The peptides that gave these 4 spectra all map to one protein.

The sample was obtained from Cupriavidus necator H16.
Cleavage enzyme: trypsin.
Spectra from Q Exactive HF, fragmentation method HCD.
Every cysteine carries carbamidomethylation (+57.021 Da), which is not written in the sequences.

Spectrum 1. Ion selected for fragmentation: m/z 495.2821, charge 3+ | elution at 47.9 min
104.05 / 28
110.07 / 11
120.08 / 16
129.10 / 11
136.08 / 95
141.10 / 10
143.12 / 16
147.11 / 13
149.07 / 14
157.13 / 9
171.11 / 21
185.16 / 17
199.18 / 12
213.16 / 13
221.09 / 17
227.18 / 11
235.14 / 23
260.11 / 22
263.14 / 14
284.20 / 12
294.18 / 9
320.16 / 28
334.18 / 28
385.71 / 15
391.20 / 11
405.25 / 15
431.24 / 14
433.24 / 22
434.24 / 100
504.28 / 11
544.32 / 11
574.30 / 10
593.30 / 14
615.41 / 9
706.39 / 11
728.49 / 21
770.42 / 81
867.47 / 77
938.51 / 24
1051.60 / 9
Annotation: 147.11 y1 | 294.18 y2 | 431.24 y3 | 544.32 y4 | 770.42 y6 | 385.71 y6(2+) | 867.47 y7 | 434.24 y7(2+) | 938.51 y8 | 1051.60 y9 | 171.11 b2 | 334.18 b3 | 433.24 b4 | 129.10 y1-H2O | 143.12 a2 | 405.25 a4 | 185.16 internal VI-CO | 213.16 internal VI | 221.09 internal GY | 235.14 internal YV-CO | 263.14 internal YV | 284.20 internal VIA | 320.16 internal GYV | 574.30 internal PPELH | 110.07 immonium H | 120.08 immonium F | 136.08 immonium Y
Putative peptide: LGYVIAPPELHFK 99%

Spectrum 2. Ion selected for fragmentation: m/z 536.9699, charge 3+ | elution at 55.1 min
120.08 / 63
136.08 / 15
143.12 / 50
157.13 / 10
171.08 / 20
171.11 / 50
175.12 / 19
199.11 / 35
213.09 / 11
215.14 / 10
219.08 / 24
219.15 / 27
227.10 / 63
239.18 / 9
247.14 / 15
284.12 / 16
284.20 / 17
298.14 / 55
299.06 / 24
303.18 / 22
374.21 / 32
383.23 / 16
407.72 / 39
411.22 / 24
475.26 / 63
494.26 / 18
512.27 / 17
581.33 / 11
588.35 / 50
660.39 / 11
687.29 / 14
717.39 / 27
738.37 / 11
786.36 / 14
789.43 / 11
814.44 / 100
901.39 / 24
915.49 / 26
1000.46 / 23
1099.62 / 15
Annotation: 175.12 y1 | 303.18 y3 | 374.21 y4 | 475.26 y5 | 588.35 y6 | 717.39 y7 | 814.44 y8 | 407.72 y8(2+) | 915.49 y9 | 171.11 b2 | 284.20 b3 | 581.33 b6 | 143.12 a2 | 199.11 internal TP | 215.14 internal LT | 227.10 internal PE | 298.14 internal PEA | 383.23 internal ALTP | 411.22 internal LPEA | 512.27 internal PEALT
Putative peptide: GLLPEALTPELTAGAR 99%

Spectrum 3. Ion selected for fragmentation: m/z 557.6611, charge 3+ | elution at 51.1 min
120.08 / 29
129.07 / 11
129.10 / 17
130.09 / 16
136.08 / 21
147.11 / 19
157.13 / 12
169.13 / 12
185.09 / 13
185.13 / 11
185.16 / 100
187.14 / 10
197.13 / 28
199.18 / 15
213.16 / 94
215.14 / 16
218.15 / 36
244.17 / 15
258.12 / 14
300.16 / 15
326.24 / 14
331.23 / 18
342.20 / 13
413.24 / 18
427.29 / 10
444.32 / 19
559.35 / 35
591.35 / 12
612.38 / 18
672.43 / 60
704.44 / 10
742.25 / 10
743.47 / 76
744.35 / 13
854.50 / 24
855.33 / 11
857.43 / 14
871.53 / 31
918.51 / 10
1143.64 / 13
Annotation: 147.11 y1 | 218.15 y2 | 331.23 y3 | 444.32 y4 | 559.35 y5 | 672.43 y6 | 743.47 y7 | 871.53 y8 | 1143.64 y11 | 213.16 b2 | 326.24 b3 | 427.29 b4 | 129.10 y1-H2O | 130.09 y1-NH3 | 854.50 y8-NH3 | 185.16 a2 | 157.13 internal AL-CO | 185.13 internal AL | 187.14 internal IT-CO | 197.13 internal IT-H2O | 215.14 internal IT | 300.16 internal ALD | 342.20 internal LDL | 413.24 internal ALDL
Putative peptide: VLITTGSQQALDLIAK 98%

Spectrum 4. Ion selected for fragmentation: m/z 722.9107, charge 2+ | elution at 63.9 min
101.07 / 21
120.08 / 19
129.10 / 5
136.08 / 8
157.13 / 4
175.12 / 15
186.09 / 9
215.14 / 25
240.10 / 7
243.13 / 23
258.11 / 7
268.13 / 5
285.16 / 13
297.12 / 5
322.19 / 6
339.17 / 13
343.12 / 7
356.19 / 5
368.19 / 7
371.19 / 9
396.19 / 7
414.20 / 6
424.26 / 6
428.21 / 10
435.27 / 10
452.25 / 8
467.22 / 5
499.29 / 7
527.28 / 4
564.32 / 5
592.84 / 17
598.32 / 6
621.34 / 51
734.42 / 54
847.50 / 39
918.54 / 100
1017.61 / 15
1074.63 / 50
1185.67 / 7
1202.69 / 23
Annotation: 175.12 y1 | 322.19 y2 | 435.27 y3 | 564.32 y4 | 621.34 y5 | 734.42 y6 | 847.50 y7 | 424.26 y7(2+) | 918.54 y8 | 1017.61 y9 | 1074.63 y10 | 1202.69 y11 | 243.13 b2 | 371.19 b3 | 428.21 b4 | 527.28 b5 | 598.32 b6 | 1185.67 y11-NH3 | 592.84 y11-H2O(2+) | 215.14 a2 | 499.29 a5 | 186.09 internal QG | 240.10 internal EQ-H2O | 258.11 internal EQ | 285.16 internal QGV | 356.19 internal QGVA | 414.20 internal EQGV | 101.07 immonium Q | 120.08 immonium F
Putative peptide: IEQGVAILGELFR 99%

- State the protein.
  PLP-dependent aminotransferase family protein (H16_A2662, Q0K8C9).

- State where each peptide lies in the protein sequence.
  VLITTGSQQALDLIAK (89-104), GLLPEALTPELTAGAR (143-158), LGYVIAPPELHFK (236-248), IEQGVAILGELFR (370-382).

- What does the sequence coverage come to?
  58/396 residues (15%).